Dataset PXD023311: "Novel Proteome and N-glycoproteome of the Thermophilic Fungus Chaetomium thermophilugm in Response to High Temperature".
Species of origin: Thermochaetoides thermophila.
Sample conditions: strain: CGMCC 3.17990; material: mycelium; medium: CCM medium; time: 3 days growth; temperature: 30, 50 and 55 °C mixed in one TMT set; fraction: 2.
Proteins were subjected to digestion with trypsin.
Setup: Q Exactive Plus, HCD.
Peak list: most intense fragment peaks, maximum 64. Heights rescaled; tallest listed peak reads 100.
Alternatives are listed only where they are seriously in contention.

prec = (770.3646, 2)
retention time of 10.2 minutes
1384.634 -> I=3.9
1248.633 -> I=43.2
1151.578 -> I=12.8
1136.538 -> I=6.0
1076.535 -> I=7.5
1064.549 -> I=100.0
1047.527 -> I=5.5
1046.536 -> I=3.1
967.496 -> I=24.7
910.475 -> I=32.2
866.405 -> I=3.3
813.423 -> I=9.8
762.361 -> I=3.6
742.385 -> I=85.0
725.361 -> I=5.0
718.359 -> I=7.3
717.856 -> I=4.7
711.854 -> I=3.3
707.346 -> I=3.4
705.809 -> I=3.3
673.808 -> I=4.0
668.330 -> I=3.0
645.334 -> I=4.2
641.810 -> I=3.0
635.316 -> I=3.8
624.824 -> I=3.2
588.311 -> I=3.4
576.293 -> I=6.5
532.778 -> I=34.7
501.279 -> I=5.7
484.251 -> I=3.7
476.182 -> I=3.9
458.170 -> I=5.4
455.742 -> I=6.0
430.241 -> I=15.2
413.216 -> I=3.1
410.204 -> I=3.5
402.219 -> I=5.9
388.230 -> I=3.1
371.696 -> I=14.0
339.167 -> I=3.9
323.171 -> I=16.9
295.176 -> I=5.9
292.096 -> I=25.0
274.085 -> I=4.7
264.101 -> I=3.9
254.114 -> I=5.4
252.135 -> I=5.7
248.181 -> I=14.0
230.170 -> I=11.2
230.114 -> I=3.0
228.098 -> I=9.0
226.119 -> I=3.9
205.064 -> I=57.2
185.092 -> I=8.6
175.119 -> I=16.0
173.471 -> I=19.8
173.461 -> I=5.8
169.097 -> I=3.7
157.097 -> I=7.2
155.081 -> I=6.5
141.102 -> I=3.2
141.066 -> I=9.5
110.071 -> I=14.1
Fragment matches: 175.119 is y1 +R, 430.241 is y4 +PAS, 501.279 is y5 +A, 588.311 is y6 +S, 645.334 is y7 +G, 742.385 is y8 +P, 371.696 is y8 2+, 813.423 is y9 +A, 910.475 is y10 +P, 455.742 is y10 2+, 967.496 is y11 +G, 484.251 is y11 2+, 1064.549 is y12 +P, 532.778 is y12 2+, 1151.578 is y13 +S, 576.293 is y13 2+, 1248.633 is y14 +P, 624.824 is y14 2+, 668.330 is y15 2+ +S, 205.064 is b2 +M[Oxidation]G, 292.096 is b3 +S, 476.182 is b5 +PS, 413.216 is y4-NH3, 725.361 is y8-NH3, 1046.536 is y12-H2O, 1047.527 is y12-NH3, 141.066 is b2-CH4SO, 228.098 is b3-CH4SO, 274.085 is b3-H2O, 458.170 is b5-H2O, 264.101 is a3, 141.102 is PA-CO internal, 155.081 is PG internal, 157.097 is SP-CO internal, 169.097 is PA internal, 185.092 is SP internal, 226.119 is GPA internal, 252.135 is PGP internal, 323.171 is PGPA internal, 339.167 is PSPG internal, 410.204 is PAPGS internal
Proposed peptide: M[Oxidation]GSPSPGPAPGSAPASR (firm)
Theoretical neutral mass: 1538.7147 Da; Precursor mass error: -0.1 ppm; Explained intensity: 81%; Cleavages seen: 13 of 16; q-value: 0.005; Protein: AMP deaminase (CTHT_0003200, G0RZJ7); Position in protein: 1015-1031; Stretches of unproven order: M1-G2, P14-S16